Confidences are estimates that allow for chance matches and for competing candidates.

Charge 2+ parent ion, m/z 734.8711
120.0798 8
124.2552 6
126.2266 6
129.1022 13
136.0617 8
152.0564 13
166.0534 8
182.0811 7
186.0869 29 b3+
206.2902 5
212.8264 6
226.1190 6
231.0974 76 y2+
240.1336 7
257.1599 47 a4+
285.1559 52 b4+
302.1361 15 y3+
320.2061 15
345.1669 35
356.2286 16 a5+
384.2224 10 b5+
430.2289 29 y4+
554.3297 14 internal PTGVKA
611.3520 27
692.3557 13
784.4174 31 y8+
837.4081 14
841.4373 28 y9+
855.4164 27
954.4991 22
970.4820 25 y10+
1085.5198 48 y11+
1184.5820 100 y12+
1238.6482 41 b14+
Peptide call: GGAVVDEGPTGVKAPD, 99%
Molecular formula: C62H101N17O24
Calculated mass: 1467.7205 Da
Cleavages seen: 9 of 15
Order not shown by the fragments: G1-A3, P9-V12, P15-D16

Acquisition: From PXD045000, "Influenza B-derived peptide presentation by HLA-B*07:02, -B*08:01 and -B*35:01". The sample comes from Homo sapiens. Sample details: strain: C1R.B*35:01; material: B-lymphoblastoid cells; genotype: transfected with HLA-B*35:01; treatment: uninfected; extract: HLA class I peptides immunopurified with W6/32 antibody; fraction: pool 9. Proteolytic digestion was not part of the sample preparation. Note that the instrument was Q Exactive.